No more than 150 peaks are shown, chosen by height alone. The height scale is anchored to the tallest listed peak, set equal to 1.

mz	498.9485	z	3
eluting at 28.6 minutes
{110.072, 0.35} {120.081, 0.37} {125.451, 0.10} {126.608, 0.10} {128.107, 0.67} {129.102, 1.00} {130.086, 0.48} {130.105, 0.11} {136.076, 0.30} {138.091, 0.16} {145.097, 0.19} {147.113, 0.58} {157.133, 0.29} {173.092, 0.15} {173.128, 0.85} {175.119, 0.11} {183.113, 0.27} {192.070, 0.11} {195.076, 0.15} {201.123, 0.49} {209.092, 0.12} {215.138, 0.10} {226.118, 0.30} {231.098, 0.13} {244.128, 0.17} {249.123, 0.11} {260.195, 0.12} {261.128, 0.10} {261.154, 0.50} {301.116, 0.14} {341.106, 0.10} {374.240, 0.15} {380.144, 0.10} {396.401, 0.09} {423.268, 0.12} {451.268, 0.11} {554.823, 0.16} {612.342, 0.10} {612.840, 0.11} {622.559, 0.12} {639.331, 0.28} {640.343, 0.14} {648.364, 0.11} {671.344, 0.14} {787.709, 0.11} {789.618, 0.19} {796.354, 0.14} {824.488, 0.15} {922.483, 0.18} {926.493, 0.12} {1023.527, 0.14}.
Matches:
  VTADGQVHSLIINK: 99%
PTMs: none
Calculated monoisotopic mass: 1493.8202 Da
Backbone bonds with an ion: 7 of 13
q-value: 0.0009
Taxon: Diaphorina citri
Order taken from the database: V1-T2, G5-V7, H8-I11
Identified fragments:
| m/z | ion |
|---|---|
| 110.072 | imm H |
| 129.102 | y1-H2O |
| 130.086 | y1-NH3 |
| 130.105 | y1-H2O isotope |
| 147.113 | y1 |
| 173.128 | a2 |
| 183.113 | b2-H2O |
| 201.123 | b2 |
| 244.128 | y2-NH3 |
| 261.154 | y2 |
| 301.116 | internal DGQ |
| 374.240 | y3 |
| 451.268 | internal HSLI |
| 554.823 | y10++ |
| 612.342 | y11++ |
| 612.840 | y11++ isotope |
| 671.344 | b7 |
| 824.488 | y7 |

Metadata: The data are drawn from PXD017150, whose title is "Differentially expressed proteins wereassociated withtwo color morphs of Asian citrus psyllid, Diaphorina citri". The sample under study is from Diaphorina citri. Digestion was done with trypsin. Data acquired on Q Exactive.